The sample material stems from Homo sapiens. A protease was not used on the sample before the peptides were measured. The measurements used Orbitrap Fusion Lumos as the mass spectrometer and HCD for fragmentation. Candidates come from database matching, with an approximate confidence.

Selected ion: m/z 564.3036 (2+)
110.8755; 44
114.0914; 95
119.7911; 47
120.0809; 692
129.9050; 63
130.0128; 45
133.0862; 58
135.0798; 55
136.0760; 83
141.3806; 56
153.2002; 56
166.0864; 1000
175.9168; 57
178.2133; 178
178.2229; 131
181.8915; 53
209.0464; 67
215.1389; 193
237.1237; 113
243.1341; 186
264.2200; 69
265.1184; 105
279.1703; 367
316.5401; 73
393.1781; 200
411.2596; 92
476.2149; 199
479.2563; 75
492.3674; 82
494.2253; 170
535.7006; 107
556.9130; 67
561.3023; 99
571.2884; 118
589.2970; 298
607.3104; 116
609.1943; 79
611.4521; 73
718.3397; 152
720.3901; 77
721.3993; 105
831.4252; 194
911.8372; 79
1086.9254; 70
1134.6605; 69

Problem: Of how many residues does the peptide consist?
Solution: Number of residues: 9.

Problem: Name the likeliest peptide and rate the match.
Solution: TYQTIIELF - 0.99

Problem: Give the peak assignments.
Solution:
immonium F 120.0809
immonium Y 136.0760
y1 166.0864
internal TI 215.1389
a2 237.1237
internal IE 243.1341
b2 265.1184
y2 279.1703
b3 393.1781
b4-H2O 476.2149
b4 494.2253
b5-H2O 589.2970
b5 607.3104
b6 720.3901
b7-H2O 831.4252

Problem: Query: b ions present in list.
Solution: b2, b3, b4, b5 and b6.

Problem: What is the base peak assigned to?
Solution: m/z 166.0864 is labelled y1, which refers to the last residue (F), charge 1+.

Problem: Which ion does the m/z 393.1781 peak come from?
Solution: The signal at m/z 393.1781 is annotated b3: the first 3 residues (TYQ), charge 1+.